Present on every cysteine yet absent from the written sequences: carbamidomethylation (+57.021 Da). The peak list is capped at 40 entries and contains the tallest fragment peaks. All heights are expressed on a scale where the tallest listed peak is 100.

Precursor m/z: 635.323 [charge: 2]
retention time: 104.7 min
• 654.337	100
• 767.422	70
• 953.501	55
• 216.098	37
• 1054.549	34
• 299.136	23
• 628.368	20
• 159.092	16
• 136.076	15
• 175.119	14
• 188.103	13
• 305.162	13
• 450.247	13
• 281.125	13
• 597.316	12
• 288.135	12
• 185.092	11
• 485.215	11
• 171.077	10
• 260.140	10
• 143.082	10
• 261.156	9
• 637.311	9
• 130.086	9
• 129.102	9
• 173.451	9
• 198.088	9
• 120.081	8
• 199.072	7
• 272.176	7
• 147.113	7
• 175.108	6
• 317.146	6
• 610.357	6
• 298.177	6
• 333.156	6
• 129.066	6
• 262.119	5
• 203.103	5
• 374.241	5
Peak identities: {"120.081": "imm. F", "129.066": "int(GA)", "159.092": "imm. W", "175.108": "int(TT-CO)", "175.119": "y1", "185.092": "int(TT-H2O)", "188.103": "a2", "198.088": "b2-H2O", "199.072": "b2-NH3", "203.103": "int(TT)", "216.098": "b2", "260.140": "int(TW-CO)", "262.119": "int(GFG)", "288.135": "int(TW)", "299.136": "b3-H2O", "305.162": "y2-NH3", "317.146": "b3", "333.156": "int(GFGA)", "450.247": "y4", "485.215": "b4-H2O", "597.316": "y5", "637.311": "y6-NH3", "654.337": "y6", "767.422": "y7", "953.501": "y8", "1054.549": "y9"}
Rank 1: NTTWIGFGAFR (confidence 99%)
Monoisotopic mass: 1268.6302 Da
Explained intensity: 79%
Bond coverage: 7 of 10
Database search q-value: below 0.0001
From protein: Autotransporter beta-domain protein (HMPREF0397_2106, D5RFX1)
Position in protein: 340-350
Organism: Fusobacterium nucleatum
Precursor neutral mass: 1268.631 Da

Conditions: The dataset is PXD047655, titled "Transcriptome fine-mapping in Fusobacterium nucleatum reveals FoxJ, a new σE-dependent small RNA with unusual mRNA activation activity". Biological source: Fusobacterium nucleatum subsp. nucleatum ATCC 23726. Proteolysis: trypsin. Instrument used: Orbitrap Fusion. Fragmentation used: HCD.